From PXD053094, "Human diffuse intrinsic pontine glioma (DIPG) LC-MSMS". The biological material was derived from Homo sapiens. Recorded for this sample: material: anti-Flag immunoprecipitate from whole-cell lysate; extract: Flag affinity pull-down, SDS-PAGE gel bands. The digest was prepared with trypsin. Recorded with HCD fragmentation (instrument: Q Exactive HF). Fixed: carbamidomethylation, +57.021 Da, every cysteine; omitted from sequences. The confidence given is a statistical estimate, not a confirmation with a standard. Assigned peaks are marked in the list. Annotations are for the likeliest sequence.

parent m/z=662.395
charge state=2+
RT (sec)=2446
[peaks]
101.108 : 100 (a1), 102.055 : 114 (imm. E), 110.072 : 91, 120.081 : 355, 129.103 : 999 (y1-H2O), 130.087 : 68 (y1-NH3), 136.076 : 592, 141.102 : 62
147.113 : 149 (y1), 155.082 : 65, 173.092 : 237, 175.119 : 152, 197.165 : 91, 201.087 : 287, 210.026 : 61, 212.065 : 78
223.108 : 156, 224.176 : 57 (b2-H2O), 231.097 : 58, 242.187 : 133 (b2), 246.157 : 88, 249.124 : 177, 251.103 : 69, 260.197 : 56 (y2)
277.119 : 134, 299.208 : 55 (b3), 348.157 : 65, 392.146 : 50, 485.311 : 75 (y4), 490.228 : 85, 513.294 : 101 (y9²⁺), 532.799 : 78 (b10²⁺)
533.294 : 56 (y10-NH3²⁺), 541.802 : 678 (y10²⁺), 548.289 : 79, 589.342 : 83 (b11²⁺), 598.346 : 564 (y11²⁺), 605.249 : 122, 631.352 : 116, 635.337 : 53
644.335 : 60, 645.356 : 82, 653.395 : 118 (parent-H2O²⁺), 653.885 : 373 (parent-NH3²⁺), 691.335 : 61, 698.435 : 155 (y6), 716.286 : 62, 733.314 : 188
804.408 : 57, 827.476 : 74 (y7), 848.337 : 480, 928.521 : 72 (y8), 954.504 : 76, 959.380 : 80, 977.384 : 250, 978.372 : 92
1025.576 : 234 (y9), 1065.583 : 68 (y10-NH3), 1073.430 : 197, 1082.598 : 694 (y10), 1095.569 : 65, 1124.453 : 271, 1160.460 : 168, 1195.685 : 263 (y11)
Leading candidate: KLGPTEGRPQLK - very strong, 99%
PTMs: none | Formula: C58H102N18O17 | Protein: Small ribosomal subunit protein uS12m (MRPS12, O15235) | Residues the ladder does not order: G7-R8, P9-Q10